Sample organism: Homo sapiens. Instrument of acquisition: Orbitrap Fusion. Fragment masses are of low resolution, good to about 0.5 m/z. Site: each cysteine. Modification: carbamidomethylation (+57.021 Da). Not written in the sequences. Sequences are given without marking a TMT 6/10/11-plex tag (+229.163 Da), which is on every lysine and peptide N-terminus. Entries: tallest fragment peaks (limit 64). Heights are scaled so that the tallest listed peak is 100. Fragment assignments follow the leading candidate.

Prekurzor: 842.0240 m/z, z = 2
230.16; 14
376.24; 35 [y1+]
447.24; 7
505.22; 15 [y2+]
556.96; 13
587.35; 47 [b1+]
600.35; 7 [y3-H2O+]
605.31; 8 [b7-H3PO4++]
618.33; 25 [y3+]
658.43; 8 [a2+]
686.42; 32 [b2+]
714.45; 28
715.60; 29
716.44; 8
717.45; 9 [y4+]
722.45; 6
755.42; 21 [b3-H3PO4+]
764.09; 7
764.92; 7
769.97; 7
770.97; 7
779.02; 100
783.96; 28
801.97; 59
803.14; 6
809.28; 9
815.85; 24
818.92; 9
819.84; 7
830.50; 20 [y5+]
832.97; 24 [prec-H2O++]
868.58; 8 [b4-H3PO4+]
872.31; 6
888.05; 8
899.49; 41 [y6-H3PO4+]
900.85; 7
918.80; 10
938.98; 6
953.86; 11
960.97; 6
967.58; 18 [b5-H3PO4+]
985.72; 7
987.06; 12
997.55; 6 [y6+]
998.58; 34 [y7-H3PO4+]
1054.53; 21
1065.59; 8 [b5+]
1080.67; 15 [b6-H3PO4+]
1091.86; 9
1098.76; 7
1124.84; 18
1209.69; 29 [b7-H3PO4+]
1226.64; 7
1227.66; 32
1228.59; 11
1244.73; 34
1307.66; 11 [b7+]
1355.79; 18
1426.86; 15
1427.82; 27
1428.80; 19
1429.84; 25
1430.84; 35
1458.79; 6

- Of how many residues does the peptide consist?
  A total of 8 residues.

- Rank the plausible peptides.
  KVS(ph)LVLEK (confident, 99%)

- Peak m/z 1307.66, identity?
  The signal at m/z 1307.66 is annotated b7+: the first 7 residues (KVSLVLE), charge 1+.

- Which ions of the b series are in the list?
  b1, b2, b5 and b7.